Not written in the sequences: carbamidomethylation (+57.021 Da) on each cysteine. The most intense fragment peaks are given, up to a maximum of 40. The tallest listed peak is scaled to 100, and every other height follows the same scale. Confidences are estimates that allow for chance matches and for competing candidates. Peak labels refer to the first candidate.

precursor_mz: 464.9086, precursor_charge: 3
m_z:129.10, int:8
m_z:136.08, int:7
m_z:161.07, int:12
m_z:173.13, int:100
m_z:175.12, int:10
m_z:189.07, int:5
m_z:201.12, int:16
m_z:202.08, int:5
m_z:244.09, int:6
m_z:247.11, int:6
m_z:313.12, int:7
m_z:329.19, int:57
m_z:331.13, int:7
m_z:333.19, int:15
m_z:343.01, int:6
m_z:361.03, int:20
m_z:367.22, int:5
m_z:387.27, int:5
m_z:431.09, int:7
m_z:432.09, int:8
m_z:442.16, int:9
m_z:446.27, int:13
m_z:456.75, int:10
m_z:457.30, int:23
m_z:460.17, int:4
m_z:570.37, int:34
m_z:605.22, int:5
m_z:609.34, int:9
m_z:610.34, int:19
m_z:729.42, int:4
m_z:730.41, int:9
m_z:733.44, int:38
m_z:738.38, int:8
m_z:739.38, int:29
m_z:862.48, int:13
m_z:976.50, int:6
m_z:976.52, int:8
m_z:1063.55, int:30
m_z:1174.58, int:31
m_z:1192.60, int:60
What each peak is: {"173.13": "a2", "1192.60": "y10", "329.19": "y3", "733.44": "y6", "570.37": "y5", "1174.58": "y10-18", "1063.55": "y9", "201.12": "b2", "862.48": "y7", "175.12": "y1", "976.52": "y8", "313.12": "internal ESN-18", "136.08": "imm. Y", "331.13": "internal ESN", "244.09": "internal NE", "202.08": "internal SN", "367.22": "y6^2+", "460.17": "internal ESNE"}
Candidate sequences:
1) SLESNEYLKPGR [99%]
Modifications: none | Chemical formula: C60H97N17O21 | Calculated monoisotopic mass: 1391.7045 Da | Precursor mass error: -0.4 ppm | Explained intensity: 65% | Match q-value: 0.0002 | Organism: Trichoplusia ni | Residues whose order the peaks leave open: S1-L2, L8-K9, P10-G11

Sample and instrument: Organisms in this study: Spodoptera frugiperda and Trichoplusia ni. Sample details: strain: High Five; material: cells; extract: tryptic peptides, high pH reversed-phase prefractionated; method: MaxQuant Andromeda peak list, HCD FTMS. Proteolysis: trypsin. The software merged each recognised isotope cluster into one peak at charge 1.